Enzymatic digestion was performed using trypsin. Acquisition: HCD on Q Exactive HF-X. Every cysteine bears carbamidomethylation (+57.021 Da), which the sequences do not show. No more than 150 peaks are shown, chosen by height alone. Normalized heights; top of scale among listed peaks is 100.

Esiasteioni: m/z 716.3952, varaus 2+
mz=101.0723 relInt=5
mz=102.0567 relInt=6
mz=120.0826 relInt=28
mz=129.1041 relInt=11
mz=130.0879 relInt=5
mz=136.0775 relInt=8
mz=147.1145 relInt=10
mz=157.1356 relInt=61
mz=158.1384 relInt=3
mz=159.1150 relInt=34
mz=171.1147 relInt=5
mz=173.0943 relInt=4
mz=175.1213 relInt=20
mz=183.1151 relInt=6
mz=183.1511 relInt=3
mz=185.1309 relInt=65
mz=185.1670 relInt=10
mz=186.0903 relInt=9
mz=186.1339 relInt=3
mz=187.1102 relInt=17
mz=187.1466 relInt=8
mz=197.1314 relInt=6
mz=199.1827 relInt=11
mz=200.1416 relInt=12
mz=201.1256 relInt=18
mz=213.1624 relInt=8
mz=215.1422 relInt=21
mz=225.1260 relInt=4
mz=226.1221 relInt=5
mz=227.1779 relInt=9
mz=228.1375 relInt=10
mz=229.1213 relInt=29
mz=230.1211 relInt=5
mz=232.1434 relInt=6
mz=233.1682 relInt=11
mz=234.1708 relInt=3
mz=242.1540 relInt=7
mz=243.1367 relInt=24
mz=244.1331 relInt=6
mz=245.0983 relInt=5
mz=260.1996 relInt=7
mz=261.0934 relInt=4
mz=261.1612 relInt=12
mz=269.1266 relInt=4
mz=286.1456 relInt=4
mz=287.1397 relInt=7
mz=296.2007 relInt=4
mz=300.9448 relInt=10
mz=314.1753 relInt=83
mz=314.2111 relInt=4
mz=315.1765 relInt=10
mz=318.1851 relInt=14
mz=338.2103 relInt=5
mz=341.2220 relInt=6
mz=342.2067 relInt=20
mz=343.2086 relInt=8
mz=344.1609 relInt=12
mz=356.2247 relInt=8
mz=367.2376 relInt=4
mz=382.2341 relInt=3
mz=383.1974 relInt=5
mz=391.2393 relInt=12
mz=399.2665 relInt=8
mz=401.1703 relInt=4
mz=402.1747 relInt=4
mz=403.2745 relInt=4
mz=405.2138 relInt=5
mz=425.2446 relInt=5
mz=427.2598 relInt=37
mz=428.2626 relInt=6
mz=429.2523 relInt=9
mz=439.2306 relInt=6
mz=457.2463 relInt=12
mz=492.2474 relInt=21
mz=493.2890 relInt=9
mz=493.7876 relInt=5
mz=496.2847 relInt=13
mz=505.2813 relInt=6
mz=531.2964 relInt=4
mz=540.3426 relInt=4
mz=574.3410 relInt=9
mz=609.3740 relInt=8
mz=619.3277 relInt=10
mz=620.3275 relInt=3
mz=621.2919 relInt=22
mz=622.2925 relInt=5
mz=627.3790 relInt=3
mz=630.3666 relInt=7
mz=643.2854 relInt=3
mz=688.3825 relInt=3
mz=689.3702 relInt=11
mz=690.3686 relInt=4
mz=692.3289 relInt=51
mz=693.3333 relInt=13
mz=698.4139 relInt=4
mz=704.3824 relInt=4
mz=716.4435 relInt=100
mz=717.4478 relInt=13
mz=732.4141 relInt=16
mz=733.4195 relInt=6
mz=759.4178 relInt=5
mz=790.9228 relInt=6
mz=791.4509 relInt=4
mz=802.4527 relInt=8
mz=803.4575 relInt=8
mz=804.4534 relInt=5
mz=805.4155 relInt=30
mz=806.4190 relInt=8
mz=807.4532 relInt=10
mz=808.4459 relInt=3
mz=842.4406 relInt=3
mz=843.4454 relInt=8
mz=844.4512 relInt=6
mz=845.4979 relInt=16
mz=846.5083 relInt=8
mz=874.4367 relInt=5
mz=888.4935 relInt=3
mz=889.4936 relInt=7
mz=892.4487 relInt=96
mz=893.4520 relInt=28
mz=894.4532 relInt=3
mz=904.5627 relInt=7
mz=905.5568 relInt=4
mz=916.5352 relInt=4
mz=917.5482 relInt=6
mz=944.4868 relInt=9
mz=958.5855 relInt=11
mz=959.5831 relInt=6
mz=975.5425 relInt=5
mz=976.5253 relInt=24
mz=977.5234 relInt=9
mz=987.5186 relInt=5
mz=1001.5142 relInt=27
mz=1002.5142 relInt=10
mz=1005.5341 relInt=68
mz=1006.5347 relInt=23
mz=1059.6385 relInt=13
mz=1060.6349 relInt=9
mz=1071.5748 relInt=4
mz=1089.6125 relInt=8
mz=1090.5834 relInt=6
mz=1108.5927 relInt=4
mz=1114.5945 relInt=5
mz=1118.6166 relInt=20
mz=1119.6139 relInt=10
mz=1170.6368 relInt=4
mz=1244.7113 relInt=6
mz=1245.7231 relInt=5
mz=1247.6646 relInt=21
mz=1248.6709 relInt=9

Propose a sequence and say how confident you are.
{"AIEILSLAESTER": "99%"}

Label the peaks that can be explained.
y1 (175.1213); y3 (405.2138); y4 (492.2474); y5 (621.2919); y6 (692.3289); y7 (805.4155); y8 (892.4487); y9 (1005.5341); y10 (1118.6166); y11 (1247.6646); b2 (185.1309); b3 (314.1753); b4 (427.2598); b5 (540.3426); b6 (627.3790); y2-NH3 (287.1397); y8-H2O (874.4367); y9-H2O (987.5186); b6-H2O (609.3740); a2 (157.1356); a4 (399.2665); int(LS-H2O) (183.1151); int(IL-CO) (199.1827); int(LS) (201.1256); int(IE-CO) (215.1422); int(IE-H2O) (225.1260); int(IL) (227.1779); int(IE) (243.1367); int(ILS-H2O) (296.2007); int(ILS) (314.2111); int(IEI-H2O) (338.2103); int(IEI) (356.2247); immonium E (102.0567); a2 isotope (158.1384); b2 isotope (186.1339); b3 isotope (315.1765); b4 isotope (428.2626); y5 isotope (622.2925); y6 isotope (693.3333); y7 isotope (806.4190); y8 isotope (893.4520); y8 2nd isotope (894.4532); y9 isotope (1006.5347); y10 isotope (1119.6139); y11 isotope (1248.6709)
Likely also present: GDLDILVATDVAAR (2+), giving b3 (286.1456); b4 (401.1703); y5 (531.2964); y8 (802.4527)